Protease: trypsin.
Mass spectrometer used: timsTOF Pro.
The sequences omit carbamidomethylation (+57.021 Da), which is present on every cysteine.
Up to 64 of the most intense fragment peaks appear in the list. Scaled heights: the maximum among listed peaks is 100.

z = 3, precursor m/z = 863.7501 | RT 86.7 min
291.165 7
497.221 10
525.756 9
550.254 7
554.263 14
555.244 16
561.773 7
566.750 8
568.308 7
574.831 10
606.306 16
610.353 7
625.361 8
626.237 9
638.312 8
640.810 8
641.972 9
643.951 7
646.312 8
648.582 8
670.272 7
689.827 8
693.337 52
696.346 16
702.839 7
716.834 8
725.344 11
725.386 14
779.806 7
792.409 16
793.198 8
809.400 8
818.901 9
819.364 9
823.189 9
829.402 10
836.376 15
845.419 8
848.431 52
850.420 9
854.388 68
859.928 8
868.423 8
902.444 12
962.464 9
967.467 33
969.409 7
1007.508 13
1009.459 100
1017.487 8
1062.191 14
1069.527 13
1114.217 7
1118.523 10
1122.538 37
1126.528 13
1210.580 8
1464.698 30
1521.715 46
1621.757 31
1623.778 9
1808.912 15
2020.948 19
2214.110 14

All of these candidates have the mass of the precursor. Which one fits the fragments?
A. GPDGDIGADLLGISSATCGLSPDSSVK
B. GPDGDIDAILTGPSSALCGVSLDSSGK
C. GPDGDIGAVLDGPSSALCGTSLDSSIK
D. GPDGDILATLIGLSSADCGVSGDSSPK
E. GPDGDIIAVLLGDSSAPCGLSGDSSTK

Which one? B, GPDGDIDAILTGPSSALCGVSLDSSGK. Per candidate, the matched b and y ions number 1 for A, 15 for B, 1 for C, 2 for D and 1 for E.

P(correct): 99%
Annotation:
291.165  y3
606.306  y6
693.337  y7
792.409  y8
1009.459  y10
1122.538  y11
561.773  y11²⁺
640.810  y13²⁺
1464.698  y15
1521.715  y16
868.423  y18²⁺
555.244  b6
670.272  b7
854.388  b9
967.467  b10
859.928  y18-NH3²⁺
836.376  b9-H2O